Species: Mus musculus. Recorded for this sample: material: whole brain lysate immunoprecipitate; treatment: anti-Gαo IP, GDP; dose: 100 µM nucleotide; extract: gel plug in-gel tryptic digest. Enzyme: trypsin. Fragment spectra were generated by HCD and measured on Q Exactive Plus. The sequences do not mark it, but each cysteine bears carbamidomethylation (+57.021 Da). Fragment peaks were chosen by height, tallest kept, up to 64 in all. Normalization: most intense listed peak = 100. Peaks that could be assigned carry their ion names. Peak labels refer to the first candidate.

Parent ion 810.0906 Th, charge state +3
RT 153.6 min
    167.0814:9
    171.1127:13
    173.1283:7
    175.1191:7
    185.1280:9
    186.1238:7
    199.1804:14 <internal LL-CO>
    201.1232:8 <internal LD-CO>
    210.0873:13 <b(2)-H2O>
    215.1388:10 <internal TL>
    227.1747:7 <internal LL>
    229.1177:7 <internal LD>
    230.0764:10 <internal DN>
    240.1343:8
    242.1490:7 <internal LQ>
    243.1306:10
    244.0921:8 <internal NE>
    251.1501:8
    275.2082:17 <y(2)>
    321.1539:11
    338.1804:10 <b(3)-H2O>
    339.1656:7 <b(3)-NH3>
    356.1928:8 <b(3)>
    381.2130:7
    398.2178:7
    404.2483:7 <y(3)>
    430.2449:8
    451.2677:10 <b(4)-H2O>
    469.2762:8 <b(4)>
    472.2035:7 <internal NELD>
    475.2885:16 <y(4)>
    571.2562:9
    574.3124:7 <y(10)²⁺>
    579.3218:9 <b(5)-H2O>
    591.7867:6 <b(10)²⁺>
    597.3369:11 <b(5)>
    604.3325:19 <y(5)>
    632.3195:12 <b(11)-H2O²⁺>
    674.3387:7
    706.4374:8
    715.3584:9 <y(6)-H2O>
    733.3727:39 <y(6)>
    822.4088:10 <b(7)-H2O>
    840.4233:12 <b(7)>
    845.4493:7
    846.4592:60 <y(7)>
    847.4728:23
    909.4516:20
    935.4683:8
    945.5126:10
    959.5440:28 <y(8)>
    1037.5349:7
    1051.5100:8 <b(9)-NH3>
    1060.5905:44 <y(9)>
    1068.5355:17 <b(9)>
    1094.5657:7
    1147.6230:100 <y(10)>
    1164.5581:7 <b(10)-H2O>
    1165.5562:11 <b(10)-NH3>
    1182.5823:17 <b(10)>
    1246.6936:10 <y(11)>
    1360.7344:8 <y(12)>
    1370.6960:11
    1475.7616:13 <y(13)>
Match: (ac)-ANKLQNELDNVSTLLEEAEKK, fairly confident, 90%
Mods: acetylation on the N-terminus
Chemical formula: C103H174N28O39
Precursor error: +0.3 ppm
Bond coverage: 16 of 20
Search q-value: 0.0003
Source protein: Myosin-10 (Myh10, Q61879)
Position in protein: 1282-1302
Observed mass: 2427.250 Da